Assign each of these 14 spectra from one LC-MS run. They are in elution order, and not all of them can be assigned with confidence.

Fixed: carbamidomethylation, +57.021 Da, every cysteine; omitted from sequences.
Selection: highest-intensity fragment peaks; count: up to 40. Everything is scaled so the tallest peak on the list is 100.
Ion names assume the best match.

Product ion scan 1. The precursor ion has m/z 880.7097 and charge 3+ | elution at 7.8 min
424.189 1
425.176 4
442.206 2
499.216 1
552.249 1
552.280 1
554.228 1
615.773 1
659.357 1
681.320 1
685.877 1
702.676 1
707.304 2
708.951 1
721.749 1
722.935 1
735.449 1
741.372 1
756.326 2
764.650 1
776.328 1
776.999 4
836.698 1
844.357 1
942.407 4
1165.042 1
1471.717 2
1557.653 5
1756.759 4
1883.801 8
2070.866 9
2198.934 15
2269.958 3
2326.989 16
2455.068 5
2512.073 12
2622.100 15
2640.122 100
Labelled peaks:
707.304  y16^2
1557.653  y18
1756.759  y20
2070.866  y24
2198.934  y26
2269.958  y27
2326.989  y28
2455.068  y29
2512.073  y30
442.206  b6
756.326  b10
424.189  b6-18
425.176  b6-17
552.249  b8-18
2640.122  precursor
Best match: GAGQGAGAGEGAAQGSGQGAGHGSGAGQGCGR, very likely, 90%

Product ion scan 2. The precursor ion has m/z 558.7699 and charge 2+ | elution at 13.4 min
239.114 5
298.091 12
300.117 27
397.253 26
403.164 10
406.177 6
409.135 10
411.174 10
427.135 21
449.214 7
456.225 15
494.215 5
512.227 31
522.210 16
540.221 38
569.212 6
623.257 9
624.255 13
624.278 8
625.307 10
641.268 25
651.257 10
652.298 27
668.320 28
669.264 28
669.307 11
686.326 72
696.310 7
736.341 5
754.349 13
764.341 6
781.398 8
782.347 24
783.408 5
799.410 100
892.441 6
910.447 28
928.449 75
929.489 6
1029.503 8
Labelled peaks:
397.253  y3
686.326  y5
799.410  y6
928.449  y7
1029.503  y8
668.320  y5-18
781.398  y6-18
910.447  y7-18
300.117  b3-18
403.164  internal-LEC
427.135  internal-ECH
540.221  internal-LECH
Best match: STELECHLK, near certain, 99%

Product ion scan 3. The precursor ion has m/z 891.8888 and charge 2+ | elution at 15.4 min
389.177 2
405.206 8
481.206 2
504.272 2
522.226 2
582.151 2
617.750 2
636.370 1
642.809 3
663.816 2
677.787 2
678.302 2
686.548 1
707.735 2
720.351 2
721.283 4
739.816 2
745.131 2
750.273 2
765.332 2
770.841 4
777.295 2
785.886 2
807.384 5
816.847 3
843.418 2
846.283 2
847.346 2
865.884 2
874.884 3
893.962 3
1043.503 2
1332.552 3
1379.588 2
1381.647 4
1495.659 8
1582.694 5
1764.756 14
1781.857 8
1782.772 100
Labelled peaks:
405.206  y4
504.272  y5
720.351  y7
807.384  y8
1043.503  y10
1495.659  y14
1582.694  y15
739.816  y14-17^2
1782.772  precursor
Best match: EASDSSYHVSSEVSNGK, very likely, 90%

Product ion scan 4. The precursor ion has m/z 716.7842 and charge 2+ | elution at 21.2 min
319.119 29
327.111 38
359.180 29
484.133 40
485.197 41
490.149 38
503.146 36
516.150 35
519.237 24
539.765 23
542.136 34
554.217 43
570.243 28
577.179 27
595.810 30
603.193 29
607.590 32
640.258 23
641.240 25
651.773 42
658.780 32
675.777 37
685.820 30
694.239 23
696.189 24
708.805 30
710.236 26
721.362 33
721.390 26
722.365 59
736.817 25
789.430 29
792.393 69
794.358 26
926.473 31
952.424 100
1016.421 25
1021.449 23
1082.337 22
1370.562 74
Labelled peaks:
721.362  y7
792.393  y8
952.424  y9
Best match: SDMM(+15.99)CAGFQQGGK, likely, 75%; else SDM(+15.99)MCAGFQQGGK, long shot, 15%
Localization is not certain.

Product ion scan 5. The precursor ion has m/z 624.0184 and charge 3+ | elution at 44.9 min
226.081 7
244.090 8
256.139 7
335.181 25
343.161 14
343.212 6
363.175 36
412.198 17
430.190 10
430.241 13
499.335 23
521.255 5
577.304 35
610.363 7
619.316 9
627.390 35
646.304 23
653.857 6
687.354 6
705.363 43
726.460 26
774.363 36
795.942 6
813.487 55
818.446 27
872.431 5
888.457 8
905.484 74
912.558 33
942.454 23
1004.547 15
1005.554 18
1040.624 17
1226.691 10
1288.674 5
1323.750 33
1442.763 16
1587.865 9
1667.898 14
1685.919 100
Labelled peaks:
499.335  y4
627.390  y5
726.460  y6
813.487  y7
912.558  y8
1040.624  y9
1226.691  y10
1323.750  y11
1685.919  y15
610.363  y5-17
653.857  y11-17^2
1667.898  y15-18
363.175  internal-PGAH
412.198  internal-PWQ
646.304  internal-PGAHPW
Best match: AIPGAHPWQVSVQVRPK, near certain, 99%
Probable second peptide in the scan: NEVSLQFSPAR (2+), giving b2 244.090, b3 343.161, b4 430.190, y4 430.241, y5 577.304, y6 705.363, y7 818.446, y8 905.484, y9 1004.547

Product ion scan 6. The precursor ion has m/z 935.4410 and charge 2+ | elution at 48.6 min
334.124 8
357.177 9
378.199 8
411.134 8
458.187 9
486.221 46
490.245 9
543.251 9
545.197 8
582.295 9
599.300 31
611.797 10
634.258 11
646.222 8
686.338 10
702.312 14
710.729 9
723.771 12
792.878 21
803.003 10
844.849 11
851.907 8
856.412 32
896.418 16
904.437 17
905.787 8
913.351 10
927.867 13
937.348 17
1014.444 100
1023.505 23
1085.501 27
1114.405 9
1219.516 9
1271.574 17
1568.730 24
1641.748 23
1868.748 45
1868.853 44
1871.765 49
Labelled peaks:
490.245  y4
702.312  y6
1014.444  y9
1085.501  y10
543.251  y10^2
1271.574  y11
1641.748  y14
357.177  b3
486.221  b4
599.300  b5
856.412  b7
Best match: LDQEIWAPSQPDNSNR, near certain, 99%

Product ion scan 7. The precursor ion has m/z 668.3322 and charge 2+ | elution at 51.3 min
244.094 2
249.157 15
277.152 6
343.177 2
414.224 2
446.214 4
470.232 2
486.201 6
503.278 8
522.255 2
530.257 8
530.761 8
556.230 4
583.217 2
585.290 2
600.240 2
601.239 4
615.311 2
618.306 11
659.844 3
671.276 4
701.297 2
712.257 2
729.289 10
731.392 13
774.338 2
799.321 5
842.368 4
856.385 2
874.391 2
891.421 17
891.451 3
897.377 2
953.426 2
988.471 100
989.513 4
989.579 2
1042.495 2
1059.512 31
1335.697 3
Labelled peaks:
503.278  y4
618.306  y5
731.392  y6
891.421  y7
446.214  y7^2
988.471  y8
1059.512  y9
530.257  y9^2
277.152  b2
874.391  y7-17
1042.495  y9-17
249.157  a2
244.094  internal-NE
486.201  internal-PCID
600.240  internal-PCIDN
530.761  y9^2 iso1
Best match: YIAPCIDNELK, near certain, 99%

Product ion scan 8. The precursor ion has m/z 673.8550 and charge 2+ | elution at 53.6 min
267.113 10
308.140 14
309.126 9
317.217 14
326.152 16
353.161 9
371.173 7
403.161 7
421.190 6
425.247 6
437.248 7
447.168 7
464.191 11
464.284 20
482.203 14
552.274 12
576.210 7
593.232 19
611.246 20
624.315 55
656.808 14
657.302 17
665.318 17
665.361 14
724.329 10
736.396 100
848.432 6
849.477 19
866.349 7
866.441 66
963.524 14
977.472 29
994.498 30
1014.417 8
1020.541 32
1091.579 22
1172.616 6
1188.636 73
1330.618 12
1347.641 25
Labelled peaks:
437.248  y3
552.274  y4
665.361  y5
736.396  y6
849.477  y7
425.247  y7^2
963.524  y8
1020.541  y9
1091.579  y10
1188.636  y11
665.318  b8-17
Best match: GTPAGNIALDVYR, near certain, 99%

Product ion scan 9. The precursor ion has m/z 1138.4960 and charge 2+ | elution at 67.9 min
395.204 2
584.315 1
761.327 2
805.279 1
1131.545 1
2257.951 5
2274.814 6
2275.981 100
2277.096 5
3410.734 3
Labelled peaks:
395.204  y3
761.327  b7
2275.981  precursor
Best match: DTDTLNTPYDYNSIMHYGR, toss-up, 60%

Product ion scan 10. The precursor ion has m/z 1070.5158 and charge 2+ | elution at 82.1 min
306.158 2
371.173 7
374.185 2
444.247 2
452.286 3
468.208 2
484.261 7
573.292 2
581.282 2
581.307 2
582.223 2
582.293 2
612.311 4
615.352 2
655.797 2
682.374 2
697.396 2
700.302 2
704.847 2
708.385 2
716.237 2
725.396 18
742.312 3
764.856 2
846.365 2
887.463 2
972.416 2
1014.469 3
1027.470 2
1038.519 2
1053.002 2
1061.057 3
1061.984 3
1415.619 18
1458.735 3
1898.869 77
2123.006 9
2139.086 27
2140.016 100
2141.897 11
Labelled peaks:
306.158  y2
742.312  y6
1415.619  y12
764.856  y13^2
1898.869  y16
452.286  b4
612.311  b5
725.396  b6
1061.984  precursor-17^2
2140.016  precursor
371.173  internal-PIC
581.307  internal-PICLP
Best match: IQPICLPYANVEFSSDMR, very likely, 90%

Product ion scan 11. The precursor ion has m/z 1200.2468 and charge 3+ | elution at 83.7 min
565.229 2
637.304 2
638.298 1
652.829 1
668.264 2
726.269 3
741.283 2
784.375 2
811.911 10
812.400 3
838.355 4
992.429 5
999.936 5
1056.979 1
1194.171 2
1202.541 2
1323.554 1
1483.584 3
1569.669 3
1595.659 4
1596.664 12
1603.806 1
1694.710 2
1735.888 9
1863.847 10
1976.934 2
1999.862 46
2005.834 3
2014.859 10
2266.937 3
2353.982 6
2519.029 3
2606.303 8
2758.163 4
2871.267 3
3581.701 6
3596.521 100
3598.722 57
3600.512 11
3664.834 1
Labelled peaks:
668.264  y6
1863.847  y17
1976.934  y18
811.911  b15^2
1735.888  b16
2606.303  b24
652.829  b12-18^2
3598.722  precursor
Best match: NHLESEPISTTITQAIPSPTNLNFPEVGSDSM(+15.99)R, toss-up, 60%

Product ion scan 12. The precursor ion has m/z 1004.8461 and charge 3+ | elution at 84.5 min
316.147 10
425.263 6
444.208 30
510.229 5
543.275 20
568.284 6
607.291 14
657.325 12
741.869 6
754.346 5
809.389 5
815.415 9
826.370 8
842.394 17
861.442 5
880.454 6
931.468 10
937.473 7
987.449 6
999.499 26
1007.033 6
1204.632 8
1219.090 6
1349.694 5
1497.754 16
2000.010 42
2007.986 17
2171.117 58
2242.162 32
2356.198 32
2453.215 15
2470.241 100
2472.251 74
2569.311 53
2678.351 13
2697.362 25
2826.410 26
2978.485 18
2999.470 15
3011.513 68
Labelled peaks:
425.263  y3
607.291  y10^2
2171.117  y19
2242.162  y20
2356.198  y21
2470.241  y22
2569.311  y23
2697.362  y24
2826.410  y25
316.147  b3
444.208  b4
543.275  b5
657.325  b6
842.394  b8
2453.215  y22-17
Best match: SVEQVNNAGIELYVLAVGNQVNEM(+15.99)HLR, very likely, 90%

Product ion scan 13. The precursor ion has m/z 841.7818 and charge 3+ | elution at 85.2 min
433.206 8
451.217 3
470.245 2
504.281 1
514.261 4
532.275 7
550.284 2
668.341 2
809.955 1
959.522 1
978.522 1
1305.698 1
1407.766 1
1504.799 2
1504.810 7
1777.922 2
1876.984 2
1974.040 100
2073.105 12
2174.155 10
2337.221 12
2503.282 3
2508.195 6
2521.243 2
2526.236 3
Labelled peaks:
959.522  y9
1407.766  y13
1504.810  y14
1777.922  y16
1876.984  y17
1974.040  y18
2073.105  y19
2174.155  y20
2337.221  y21
451.217  b4
550.284  b5
978.522  y18-18^2
433.206  b4-18
532.275  b5-18
470.245  internal-PVCL
668.341  internal-PVCLPT
Best match: SVYTVPVCLPTPHLAESELAAIR, very likely, 90%

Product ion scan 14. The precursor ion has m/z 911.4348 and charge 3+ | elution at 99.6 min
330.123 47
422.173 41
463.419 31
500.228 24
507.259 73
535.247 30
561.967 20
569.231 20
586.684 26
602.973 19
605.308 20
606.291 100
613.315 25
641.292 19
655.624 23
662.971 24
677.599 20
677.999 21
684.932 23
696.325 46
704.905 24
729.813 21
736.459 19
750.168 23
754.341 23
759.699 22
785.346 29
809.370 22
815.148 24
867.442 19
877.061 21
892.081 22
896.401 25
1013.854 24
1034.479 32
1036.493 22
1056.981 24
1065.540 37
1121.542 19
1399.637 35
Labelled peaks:
696.325  y6
1121.542  y11
1399.637  y13
422.173  b3
535.247  b4
606.291  b5
1034.479  b9
507.259  a4
Best match: (-17.03)-QYFIAAEEVIWDYGPTGINQYSGK, very likely, 90%

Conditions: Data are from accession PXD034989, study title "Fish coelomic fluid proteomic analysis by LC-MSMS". Whole fluids stacked on NuPAGE gel and in-gel trypsin digested; HPLC fractions digested in solution. nanoLC on Aurora C18 column with 120 min (fluids) or 40 min (fractions) gradient, timsTOF Pro PASEF DDA. For digestion, trypsin was used. Which instrument? timsTOF Pro.